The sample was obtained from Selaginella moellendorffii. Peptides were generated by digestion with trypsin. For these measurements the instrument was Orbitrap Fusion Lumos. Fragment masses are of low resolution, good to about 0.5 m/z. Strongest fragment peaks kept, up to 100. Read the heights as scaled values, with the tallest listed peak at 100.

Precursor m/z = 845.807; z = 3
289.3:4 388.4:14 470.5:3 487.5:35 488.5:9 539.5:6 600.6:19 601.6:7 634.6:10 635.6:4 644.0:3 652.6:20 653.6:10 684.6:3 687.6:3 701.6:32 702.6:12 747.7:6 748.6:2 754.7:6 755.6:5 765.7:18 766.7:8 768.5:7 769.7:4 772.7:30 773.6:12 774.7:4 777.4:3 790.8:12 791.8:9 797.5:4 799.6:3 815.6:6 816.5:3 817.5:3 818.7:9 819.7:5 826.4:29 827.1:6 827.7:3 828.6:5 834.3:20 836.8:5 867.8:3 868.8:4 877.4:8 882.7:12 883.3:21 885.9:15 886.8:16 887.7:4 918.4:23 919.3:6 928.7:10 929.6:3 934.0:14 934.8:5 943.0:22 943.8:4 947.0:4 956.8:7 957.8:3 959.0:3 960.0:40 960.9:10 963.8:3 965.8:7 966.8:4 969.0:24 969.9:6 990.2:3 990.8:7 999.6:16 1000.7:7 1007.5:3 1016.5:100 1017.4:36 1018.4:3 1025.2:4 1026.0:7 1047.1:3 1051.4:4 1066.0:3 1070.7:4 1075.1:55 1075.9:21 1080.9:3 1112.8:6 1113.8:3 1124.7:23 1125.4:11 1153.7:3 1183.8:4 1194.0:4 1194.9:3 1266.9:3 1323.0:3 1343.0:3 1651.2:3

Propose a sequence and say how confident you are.
AGSPLLIIAEDIEQEALATLVVNR
Confidence in the match: high

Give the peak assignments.
289.3 y2; 388.4 y3; 487.5 y4; 600.6 y5; 701.6 y6; 772.7 y7; 885.9 y8; 956.8 y9; 1343.0 y12; 539.5 b6; 652.6 b7; 765.7 b8; 836.8 b9; 965.8 b10; 1080.9 b11; 1194.0 b12; 1323.0 b13; 790.8 b15^2+; 1651.2 b16; 826.4 b16^2+; 882.7 b17^2+; 918.4 b18^2+; 969.0 b19^2+; 1025.2 b20^2+; 470.5 y4-NH3; 684.6 y6-NH3; 754.7 y7-H2O; 634.6 b7-H2O; 747.7 b8-H2O; 818.7 b9-H2O; 960.0 b19-H2O^2+; 1016.5 b20-H2O^2+; 488.5 y4 isotope; 601.6 y5 isotope; 635.6 b7-H2O isotope; 653.6 b7 isotope; 702.6 y6 isotope; 748.6 b8-H2O isotope; 766.7 b8 isotope; 773.6 y7 isotope; 819.7 b9-H2O isotope; 957.8 y9 isotope; 966.8 b10 isotope; 1194.9 b12 isotope